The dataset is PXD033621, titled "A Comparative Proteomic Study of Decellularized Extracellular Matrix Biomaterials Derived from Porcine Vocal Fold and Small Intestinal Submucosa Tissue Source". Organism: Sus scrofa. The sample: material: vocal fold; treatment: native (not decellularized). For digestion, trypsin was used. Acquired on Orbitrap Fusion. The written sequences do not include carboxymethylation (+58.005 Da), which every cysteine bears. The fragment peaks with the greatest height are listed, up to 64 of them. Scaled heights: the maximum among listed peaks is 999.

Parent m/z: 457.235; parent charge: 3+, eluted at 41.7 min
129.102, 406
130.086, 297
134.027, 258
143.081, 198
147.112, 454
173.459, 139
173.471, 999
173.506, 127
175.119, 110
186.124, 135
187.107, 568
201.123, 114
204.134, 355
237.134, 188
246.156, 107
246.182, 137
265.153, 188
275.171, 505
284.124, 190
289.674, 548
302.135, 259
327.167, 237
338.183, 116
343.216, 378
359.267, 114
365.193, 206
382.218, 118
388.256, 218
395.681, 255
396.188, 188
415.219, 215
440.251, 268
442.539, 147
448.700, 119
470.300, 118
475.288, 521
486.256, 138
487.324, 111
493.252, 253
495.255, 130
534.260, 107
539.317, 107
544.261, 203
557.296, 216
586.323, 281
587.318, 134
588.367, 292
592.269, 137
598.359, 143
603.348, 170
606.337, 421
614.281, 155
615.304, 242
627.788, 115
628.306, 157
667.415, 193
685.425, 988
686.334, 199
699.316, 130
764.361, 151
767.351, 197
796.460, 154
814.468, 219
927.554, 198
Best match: GAVHQLCQSLAGK
Confidence: 0.99
Share of listed intensity explained: 33% | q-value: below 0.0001 | Precursor neutral mass: 1368.683 Da | Stretches of unproven order: G1-H4
Assignments:
- y1-H2O, 129.10
- y1-NH3, 130.09
- y1, 147.11
- y2-H2O, 186.12
- y2-NH3, 187.11
- y2, 204.13
- y3, 275.17
- b4, 365.19
- y4, 388.26
- y5, 475.29
- b5, 493.25
- y6-NH3, 586.32
- y6, 603.35
- b6, 606.34
- y7, 764.36
- b7, 767.35